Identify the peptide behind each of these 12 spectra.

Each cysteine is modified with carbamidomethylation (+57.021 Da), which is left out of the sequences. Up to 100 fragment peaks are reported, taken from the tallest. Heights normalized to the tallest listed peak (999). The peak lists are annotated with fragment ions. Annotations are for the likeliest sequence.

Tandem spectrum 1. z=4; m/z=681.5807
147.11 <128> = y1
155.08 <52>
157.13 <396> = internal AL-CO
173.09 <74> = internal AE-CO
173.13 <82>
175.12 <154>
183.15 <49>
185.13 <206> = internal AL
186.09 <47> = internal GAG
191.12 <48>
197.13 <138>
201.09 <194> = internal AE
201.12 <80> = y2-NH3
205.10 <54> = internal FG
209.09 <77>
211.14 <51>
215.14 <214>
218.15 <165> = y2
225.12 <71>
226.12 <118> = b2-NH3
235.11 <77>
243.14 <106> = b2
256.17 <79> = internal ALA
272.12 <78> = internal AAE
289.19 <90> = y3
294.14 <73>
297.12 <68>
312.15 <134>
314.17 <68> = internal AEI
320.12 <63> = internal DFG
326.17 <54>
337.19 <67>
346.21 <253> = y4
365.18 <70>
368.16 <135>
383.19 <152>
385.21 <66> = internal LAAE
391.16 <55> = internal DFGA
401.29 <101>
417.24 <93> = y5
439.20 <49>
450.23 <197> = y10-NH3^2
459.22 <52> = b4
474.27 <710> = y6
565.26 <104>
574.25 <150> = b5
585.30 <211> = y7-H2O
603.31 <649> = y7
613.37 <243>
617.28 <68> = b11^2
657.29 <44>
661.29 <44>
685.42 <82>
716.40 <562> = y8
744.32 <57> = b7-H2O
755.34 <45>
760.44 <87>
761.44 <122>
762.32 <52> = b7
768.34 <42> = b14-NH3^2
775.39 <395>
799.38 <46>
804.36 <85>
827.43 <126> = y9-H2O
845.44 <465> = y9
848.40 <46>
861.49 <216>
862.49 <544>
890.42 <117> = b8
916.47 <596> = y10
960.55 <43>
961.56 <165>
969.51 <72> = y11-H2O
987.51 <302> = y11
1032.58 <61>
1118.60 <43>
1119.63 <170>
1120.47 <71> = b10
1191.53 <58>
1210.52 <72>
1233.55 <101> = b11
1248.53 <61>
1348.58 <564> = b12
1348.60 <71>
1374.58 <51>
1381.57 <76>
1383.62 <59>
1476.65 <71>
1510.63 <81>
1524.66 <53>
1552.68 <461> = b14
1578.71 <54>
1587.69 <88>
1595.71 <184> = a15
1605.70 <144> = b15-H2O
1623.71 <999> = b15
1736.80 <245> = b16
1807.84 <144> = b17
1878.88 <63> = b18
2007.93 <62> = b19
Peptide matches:
1. NKSEDSTKDDIDFGALAAEIEGAGAAK, probability 0.98
PTMs: none | Elemental formula: C114H183N31O46 | Mass error: +0.1 ppm | Organism: Cricetulus griseus | Precursor neutral mass: 2722.294 Da

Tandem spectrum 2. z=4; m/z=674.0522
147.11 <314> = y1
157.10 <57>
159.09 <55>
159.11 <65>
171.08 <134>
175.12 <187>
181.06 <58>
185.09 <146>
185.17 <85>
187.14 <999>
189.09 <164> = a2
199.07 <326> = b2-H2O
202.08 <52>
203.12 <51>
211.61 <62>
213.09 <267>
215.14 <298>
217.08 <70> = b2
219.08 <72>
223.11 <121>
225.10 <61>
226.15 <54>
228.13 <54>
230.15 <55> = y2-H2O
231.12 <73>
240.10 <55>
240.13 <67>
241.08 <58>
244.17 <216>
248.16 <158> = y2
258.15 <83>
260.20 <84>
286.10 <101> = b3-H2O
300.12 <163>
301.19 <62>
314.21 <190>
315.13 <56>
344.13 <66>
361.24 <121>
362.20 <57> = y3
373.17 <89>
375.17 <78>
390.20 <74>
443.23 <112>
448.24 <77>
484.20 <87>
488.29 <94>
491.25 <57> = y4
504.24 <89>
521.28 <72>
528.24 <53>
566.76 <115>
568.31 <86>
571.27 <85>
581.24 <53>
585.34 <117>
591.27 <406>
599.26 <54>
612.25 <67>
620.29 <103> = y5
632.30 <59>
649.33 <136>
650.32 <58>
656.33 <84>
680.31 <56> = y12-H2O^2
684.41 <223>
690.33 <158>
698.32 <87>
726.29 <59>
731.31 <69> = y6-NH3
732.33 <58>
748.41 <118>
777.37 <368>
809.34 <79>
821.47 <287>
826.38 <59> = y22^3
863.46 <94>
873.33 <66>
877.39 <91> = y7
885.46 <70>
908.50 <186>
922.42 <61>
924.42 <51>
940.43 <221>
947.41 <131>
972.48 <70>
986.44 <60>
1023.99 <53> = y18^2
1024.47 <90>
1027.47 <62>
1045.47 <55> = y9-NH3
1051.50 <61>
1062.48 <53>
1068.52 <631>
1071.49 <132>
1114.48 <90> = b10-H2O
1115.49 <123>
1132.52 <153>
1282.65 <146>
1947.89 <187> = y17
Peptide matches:
1. DTSPDMVTERPSEGEGKEQEENTK, probability 0.90
PTMs: none | Elemental formula: C107H173N31O48S | Mass error: +1.0 ppm | Precursor neutral mass: 2692.180 Da

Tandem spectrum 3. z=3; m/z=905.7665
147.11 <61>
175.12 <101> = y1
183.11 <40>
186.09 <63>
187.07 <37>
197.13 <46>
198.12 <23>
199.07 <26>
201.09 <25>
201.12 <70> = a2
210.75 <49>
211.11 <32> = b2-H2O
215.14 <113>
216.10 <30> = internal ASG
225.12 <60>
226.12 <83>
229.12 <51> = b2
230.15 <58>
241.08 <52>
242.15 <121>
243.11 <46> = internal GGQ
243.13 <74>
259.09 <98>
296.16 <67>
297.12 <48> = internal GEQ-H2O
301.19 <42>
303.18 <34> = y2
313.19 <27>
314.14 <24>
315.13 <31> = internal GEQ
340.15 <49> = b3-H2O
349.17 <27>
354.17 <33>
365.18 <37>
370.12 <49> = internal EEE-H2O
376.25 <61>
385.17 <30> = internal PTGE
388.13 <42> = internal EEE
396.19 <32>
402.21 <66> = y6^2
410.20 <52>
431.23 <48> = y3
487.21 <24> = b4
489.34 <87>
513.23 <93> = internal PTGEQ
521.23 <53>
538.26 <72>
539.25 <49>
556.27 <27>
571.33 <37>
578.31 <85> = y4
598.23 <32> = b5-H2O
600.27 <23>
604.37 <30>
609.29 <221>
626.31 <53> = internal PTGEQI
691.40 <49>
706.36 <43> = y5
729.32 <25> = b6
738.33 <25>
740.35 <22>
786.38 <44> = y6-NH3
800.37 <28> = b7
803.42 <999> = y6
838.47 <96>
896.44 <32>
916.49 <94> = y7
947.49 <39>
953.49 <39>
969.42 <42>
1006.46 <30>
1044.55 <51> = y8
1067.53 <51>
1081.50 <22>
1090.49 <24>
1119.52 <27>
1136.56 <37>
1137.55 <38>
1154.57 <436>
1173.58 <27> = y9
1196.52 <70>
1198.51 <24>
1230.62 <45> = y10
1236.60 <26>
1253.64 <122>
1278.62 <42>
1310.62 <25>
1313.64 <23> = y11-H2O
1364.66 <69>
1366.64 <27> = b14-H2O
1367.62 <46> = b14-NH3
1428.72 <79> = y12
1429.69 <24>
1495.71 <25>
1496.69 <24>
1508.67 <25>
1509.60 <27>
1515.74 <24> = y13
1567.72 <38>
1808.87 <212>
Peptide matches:
1. EVEEELAASGGQSPTGEQIPQFQQR, probability 0.99
PTMs: none | Elemental formula: C114H179N33O44 | Mass error: -0.3 ppm | Precursor neutral mass: 2714.278 Da

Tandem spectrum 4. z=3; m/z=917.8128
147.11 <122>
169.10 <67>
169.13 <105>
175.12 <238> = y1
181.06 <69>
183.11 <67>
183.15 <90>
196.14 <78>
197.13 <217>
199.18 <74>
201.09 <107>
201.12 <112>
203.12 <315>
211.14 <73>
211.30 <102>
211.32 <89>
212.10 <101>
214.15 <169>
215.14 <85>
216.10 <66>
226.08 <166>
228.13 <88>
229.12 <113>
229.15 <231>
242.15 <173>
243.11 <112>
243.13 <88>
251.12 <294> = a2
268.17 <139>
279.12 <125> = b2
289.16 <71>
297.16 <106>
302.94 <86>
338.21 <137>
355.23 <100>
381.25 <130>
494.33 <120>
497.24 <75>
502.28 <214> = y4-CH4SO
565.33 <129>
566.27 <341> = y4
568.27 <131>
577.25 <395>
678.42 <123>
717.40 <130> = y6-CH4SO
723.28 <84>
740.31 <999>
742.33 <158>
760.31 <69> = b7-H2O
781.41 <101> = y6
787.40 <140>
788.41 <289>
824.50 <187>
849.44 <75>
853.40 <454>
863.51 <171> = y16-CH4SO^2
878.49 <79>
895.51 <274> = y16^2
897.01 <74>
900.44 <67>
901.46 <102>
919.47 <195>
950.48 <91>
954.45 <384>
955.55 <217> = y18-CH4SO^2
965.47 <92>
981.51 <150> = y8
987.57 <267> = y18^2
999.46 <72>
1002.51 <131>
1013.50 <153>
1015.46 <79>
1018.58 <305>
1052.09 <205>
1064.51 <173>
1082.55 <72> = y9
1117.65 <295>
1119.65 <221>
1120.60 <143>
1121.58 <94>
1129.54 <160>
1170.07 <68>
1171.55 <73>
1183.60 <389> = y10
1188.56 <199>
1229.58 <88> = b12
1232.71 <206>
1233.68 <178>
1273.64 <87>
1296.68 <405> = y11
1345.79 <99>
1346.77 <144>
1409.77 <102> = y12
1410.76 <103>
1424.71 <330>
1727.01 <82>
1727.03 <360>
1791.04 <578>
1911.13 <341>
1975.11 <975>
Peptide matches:
1. FMENQGAPSPGLLILTTSLSKPFM[Oxidation]R, probability 0.99
PTMs: oxidation on M24 | Elemental formula: C123H199N31O36S2 | Mass error: +1.1 ppm | Precursor neutral mass: 2750.417 Da

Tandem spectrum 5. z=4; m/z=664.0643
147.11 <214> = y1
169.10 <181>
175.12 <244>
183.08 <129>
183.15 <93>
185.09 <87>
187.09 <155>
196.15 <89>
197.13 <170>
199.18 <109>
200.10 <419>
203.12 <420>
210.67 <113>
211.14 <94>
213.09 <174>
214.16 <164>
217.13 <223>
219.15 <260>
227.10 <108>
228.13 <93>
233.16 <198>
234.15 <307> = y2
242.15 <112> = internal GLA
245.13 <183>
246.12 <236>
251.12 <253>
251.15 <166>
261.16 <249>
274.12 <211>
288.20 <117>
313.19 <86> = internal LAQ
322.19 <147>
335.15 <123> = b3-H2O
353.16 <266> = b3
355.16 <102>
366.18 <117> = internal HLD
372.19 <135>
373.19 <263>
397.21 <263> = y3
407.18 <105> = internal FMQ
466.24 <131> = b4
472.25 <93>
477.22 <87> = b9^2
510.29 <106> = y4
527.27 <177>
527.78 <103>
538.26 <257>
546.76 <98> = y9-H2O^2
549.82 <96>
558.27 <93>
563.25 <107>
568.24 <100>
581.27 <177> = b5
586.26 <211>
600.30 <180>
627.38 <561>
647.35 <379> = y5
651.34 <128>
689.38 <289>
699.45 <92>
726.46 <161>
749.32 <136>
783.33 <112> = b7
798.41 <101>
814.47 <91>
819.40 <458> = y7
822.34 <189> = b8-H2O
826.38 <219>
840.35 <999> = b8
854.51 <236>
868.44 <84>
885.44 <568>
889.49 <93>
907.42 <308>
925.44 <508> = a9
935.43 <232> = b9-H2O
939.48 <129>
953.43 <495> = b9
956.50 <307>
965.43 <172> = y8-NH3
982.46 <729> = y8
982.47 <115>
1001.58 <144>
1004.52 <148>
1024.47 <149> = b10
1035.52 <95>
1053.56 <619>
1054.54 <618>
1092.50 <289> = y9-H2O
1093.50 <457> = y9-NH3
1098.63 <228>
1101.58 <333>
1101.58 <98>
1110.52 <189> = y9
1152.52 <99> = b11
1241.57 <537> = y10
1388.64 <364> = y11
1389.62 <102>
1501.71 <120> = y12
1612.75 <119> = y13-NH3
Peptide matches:
1. SQHLDSDGLAQIFMQYGDHLYSK, probability 0.99
PTMs: none | Elemental formula: C117H173N31O38S | Mass error: +0.1 ppm | Precursor neutral mass: 2652.228 Da

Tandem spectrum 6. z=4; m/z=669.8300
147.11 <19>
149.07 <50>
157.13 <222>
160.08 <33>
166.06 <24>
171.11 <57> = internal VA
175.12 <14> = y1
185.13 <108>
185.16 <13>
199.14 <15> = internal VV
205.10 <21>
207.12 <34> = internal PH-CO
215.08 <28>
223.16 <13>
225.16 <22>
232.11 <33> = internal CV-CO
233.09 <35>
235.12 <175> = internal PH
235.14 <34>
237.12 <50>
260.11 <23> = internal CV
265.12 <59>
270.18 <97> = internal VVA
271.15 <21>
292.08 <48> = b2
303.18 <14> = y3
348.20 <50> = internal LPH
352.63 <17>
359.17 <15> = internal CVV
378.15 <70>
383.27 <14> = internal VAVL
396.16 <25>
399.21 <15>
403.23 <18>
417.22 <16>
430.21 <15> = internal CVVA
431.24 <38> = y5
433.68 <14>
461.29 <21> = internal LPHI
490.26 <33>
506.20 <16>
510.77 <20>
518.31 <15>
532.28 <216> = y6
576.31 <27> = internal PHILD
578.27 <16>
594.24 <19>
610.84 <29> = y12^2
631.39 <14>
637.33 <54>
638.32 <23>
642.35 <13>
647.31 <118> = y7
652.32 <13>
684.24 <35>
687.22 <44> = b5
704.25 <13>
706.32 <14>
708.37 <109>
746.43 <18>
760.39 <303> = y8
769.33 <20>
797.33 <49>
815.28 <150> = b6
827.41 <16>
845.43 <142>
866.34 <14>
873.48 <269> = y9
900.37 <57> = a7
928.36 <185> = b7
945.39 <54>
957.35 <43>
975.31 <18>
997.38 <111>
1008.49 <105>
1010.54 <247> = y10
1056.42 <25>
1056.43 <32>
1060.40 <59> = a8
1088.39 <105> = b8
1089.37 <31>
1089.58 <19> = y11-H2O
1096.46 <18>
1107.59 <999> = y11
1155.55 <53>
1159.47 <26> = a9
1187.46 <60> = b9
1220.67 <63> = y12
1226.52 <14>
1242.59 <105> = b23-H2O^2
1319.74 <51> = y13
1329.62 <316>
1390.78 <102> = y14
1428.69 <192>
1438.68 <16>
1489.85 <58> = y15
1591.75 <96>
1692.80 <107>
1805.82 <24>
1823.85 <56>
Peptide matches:
1. MCEEHQLCVVAVLPHILDTGAAGR, probability 0.99
PTMs: only the fixed ones | Elemental formula: C113H186N34O35S3 | Mass error: -2.7 ppm | Precursor neutral mass: 2675.291 Da

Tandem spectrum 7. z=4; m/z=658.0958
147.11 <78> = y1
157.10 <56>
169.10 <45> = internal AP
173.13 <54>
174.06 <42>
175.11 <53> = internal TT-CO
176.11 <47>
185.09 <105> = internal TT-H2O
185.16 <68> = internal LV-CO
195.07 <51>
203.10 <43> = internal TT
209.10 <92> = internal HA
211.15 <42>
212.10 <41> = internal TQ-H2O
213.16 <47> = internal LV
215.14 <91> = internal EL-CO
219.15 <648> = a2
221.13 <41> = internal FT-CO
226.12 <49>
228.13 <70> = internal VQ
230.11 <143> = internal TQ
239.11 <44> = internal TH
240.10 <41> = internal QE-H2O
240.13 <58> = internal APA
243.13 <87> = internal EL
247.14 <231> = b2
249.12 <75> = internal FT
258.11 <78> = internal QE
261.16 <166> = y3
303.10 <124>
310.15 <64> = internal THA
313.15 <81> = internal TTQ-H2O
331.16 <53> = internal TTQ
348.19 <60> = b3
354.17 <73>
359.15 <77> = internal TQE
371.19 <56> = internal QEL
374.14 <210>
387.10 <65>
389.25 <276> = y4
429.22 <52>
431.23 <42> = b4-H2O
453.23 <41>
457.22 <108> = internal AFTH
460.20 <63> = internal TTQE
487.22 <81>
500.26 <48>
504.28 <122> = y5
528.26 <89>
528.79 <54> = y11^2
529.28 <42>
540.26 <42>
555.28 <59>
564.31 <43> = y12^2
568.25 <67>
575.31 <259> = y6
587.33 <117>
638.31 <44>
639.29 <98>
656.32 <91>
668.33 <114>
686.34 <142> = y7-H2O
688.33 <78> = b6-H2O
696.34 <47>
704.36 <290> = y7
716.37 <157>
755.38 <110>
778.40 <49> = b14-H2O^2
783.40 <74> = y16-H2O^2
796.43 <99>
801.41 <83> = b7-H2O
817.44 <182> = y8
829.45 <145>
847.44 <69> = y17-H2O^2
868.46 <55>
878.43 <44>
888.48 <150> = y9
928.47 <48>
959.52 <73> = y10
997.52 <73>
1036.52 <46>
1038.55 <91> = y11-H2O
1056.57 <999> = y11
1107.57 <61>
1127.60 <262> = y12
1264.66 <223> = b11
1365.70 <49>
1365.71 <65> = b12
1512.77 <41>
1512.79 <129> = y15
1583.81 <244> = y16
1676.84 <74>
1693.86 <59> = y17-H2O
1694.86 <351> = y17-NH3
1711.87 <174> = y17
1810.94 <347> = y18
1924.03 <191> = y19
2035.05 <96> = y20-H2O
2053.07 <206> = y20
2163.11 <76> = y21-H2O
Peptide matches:
1. VFTTQELVQAFTHAPAALEADKGGK, probability 0.99
PTMs: none | Elemental formula: C118H185N31O37 | Mass error: -0.3 ppm | Organism: Cricetulus griseus | Precursor neutral mass: 2628.354 Da

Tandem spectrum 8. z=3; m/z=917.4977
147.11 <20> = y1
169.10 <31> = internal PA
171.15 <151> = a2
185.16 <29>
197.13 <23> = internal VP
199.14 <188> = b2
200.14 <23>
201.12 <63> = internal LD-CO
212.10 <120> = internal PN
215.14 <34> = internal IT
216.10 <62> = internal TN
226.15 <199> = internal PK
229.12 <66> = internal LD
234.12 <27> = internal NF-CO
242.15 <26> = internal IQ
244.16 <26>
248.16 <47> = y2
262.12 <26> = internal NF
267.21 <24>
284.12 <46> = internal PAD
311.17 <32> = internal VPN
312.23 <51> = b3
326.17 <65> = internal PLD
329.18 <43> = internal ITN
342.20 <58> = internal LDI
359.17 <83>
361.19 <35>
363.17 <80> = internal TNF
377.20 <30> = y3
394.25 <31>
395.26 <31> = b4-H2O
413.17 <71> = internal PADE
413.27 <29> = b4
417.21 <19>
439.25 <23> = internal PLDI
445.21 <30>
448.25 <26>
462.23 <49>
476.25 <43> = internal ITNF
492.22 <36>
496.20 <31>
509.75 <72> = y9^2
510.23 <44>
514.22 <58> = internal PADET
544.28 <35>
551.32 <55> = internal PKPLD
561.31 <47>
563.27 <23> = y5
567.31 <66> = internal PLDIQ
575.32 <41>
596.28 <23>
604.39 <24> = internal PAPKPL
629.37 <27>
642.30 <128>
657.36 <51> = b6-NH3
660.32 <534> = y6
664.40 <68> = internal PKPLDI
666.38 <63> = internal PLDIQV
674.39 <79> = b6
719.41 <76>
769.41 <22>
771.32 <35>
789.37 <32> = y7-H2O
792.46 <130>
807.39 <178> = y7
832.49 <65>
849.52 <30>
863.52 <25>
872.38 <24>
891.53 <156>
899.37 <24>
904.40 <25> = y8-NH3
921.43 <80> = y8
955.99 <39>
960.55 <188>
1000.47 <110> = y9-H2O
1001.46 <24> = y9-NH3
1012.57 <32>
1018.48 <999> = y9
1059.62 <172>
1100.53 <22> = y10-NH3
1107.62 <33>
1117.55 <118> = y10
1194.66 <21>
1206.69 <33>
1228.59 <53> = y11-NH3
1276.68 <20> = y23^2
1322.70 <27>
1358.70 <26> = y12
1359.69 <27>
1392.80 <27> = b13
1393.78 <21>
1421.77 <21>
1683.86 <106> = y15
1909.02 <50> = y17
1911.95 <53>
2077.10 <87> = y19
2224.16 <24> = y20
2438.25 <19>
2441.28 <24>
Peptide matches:
1. VVITNFPAPKPLDIQVPNFPADETK, probability 0.99
PTMs: none | Elemental formula: C128H200N30O37 | Mass error: +0.8 ppm | Precursor neutral mass: 2749.471 Da

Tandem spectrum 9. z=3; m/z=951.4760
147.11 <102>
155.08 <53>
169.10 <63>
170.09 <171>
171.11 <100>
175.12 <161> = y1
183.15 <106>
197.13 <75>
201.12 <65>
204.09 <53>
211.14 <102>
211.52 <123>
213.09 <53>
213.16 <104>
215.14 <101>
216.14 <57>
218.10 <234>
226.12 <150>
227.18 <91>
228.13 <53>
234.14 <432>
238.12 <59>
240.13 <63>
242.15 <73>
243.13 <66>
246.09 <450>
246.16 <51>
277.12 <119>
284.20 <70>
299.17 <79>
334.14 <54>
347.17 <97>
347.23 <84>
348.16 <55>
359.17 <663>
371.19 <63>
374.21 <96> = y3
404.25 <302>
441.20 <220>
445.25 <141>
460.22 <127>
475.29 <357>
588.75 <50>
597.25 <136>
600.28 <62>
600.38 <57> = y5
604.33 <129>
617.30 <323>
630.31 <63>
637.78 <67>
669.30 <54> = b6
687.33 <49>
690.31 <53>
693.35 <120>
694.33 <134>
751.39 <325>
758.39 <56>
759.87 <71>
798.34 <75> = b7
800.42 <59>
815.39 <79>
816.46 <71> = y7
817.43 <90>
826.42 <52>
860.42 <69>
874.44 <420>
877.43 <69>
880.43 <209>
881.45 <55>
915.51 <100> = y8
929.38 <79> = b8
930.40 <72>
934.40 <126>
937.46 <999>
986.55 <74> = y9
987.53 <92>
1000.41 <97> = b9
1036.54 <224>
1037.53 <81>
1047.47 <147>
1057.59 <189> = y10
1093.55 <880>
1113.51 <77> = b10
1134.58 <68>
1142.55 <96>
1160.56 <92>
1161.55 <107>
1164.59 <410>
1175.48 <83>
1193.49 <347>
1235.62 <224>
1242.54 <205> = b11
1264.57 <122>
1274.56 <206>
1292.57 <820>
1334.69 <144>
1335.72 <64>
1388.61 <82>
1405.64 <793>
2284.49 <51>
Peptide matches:
1. [Gln->pyro-Glu]-QGSLYHEMAIEPLDDIAAVTDILAQR, probability 0.90
PTMs: cyclisation to pyroglutamate on the N-terminus | Elemental formula: C125H198N32O42S | Mass error: -0.0 ppm | Organism: Cricetulus griseus | Precursor neutral mass: 2851.406 Da

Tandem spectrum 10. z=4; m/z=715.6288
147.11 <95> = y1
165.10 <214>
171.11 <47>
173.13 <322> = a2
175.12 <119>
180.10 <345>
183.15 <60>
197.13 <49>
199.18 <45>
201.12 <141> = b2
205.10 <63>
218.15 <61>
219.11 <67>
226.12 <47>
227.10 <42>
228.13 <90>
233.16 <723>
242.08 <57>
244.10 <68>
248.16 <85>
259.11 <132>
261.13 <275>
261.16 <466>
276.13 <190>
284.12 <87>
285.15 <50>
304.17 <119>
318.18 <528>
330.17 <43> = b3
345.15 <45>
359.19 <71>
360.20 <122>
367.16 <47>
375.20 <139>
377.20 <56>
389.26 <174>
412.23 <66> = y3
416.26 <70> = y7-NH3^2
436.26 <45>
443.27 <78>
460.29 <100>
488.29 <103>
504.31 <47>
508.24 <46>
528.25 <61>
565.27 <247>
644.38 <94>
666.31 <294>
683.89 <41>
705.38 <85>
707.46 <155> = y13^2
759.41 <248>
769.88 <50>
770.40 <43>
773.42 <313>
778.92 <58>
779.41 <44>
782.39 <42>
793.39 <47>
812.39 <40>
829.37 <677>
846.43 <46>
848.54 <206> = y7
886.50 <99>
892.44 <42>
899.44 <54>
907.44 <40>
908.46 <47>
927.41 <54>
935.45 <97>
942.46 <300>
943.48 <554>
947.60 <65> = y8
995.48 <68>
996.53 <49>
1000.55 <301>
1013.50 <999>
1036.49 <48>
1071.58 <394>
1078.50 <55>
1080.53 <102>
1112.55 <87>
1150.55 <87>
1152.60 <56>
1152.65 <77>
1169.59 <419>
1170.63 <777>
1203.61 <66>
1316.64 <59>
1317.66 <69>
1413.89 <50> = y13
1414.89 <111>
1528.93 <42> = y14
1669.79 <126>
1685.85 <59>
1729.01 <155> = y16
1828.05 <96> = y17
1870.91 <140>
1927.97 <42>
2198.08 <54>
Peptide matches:
1. SLESCPGETAVAEDPAGLKVPLLLHQK, probability 0.90
PTMs: only the fixed ones | Elemental formula: C125H207N33O41S | Mass error: +0.5 ppm | Precursor neutral mass: 2858.486 Da

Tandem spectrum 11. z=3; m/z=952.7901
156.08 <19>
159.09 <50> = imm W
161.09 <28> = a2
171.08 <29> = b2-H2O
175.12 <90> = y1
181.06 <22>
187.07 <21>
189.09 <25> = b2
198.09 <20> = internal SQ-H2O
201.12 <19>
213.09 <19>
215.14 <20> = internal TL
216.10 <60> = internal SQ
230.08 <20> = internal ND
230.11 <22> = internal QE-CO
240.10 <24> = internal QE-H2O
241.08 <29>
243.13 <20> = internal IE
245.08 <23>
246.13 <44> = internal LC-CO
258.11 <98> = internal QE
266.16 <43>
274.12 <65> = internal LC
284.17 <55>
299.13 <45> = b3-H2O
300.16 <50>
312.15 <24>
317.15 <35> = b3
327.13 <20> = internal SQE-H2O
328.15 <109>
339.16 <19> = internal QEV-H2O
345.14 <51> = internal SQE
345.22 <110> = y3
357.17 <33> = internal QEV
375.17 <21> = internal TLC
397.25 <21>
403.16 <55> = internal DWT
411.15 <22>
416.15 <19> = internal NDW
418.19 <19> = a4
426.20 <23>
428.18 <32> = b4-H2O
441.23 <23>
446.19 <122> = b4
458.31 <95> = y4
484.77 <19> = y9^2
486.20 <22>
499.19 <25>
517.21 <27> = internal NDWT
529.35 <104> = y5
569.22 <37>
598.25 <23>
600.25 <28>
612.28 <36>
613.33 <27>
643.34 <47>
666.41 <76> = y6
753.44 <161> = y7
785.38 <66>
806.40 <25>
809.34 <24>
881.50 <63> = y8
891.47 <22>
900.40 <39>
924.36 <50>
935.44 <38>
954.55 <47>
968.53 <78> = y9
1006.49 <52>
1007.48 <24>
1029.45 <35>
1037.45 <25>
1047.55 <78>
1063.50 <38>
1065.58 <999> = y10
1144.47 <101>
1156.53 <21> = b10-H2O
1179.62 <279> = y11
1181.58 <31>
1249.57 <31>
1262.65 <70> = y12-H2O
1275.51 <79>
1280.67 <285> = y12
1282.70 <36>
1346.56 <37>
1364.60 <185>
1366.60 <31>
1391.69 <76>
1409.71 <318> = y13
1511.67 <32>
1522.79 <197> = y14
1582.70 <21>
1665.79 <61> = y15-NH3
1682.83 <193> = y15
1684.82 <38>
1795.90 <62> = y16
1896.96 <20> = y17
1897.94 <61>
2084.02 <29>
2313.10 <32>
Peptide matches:
1. TSQEVNDWTLCIETNPSQSHALGIR, probability 0.99
PTMs: only the fixed ones | Elemental formula: C120H190N36O43S | Mass error: -0.8 ppm | Organism: Cricetulus griseus | Precursor neutral mass: 2855.348 Da

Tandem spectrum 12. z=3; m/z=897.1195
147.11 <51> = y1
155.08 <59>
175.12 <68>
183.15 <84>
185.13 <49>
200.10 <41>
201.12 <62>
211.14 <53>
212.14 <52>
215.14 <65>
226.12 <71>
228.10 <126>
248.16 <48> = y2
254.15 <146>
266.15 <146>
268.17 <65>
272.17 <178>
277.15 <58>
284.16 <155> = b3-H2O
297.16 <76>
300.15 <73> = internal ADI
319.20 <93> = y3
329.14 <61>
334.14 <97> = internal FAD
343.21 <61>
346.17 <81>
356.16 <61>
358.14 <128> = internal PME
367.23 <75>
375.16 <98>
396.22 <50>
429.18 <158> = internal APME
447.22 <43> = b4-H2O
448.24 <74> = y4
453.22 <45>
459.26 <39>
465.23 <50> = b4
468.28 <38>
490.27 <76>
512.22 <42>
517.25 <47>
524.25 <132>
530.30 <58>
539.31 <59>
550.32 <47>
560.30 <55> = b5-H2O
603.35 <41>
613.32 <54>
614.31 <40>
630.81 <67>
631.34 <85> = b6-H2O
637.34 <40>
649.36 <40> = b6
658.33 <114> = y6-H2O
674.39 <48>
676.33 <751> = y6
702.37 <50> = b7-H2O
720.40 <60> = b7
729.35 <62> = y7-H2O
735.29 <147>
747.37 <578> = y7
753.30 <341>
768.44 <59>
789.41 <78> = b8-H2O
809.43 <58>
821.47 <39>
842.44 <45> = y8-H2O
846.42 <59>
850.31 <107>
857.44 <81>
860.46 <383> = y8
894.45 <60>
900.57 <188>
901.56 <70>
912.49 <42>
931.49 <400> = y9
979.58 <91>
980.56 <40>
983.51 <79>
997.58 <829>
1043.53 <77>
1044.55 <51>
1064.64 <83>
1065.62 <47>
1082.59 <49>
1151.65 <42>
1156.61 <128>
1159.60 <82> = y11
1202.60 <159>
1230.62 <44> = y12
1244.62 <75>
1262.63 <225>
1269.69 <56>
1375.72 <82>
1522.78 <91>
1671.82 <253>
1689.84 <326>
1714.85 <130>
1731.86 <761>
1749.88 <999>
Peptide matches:
1. TSLYLAASASAEFFADIALAPMEATK, probability 0.99
PTMs: none | Elemental formula: C122H189N27O39S | Mass error: +0.4 ppm | Precursor neutral mass: 2688.337 Da

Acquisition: Organism(s): Cricetulus griseus. The study asks why mutant Chinese hamster ovary cells (CHO-MG) take up less polyamine and resist the polyamine synthesis inhibitor MGBG. Label-free membrane proteomics compared four biological replicates each of wild-type CHO and CHO-MG cells, alongside genome sequencing and knockdown or complementation of ATP13A3. Protein cleavage by trypsin. Instrument = Q Exactive HF. Fragment peaks have been charge-reduced to 1+ wherever their charge could be determined.